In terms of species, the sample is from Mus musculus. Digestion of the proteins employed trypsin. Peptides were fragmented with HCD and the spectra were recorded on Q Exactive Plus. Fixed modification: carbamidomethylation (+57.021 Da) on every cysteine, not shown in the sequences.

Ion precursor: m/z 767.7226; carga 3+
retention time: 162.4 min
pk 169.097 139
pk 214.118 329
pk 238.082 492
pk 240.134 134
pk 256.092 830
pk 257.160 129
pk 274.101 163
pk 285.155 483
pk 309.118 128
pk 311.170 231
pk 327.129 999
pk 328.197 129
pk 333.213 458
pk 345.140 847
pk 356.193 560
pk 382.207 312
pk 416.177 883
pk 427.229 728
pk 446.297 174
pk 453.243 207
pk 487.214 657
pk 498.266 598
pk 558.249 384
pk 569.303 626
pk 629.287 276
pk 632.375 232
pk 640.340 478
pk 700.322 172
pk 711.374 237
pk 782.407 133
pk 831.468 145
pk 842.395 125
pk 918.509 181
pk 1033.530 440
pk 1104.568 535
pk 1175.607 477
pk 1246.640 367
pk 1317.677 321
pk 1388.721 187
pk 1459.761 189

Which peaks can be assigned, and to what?
333.213  y3
446.297  y4
632.375  y5
831.468  y7
918.509  y8
1033.530  y9
1104.568  y10
1175.607  y11
1246.640  y12
1317.677  y13
1388.721  y14
1459.761  y15
274.101  b3
345.140  b4
416.177  b5
487.214  b6
558.249  b7
629.287  b8
700.322  b9
842.395  b11
256.092  b3-H2O
327.129  b4-H2O
214.118  int. AAA
285.155  int. AAAA

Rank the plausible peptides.
(+42.01)-GSSAAAAAAAAAAAAAADSAQWLSVK (0.99)

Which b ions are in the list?
b3, b4, b5, b6, b7, b8, b9 and b11.

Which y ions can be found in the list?
y3, y4, y5, y7, y8, y9, y10, y11, y12, y13, y14 and y15.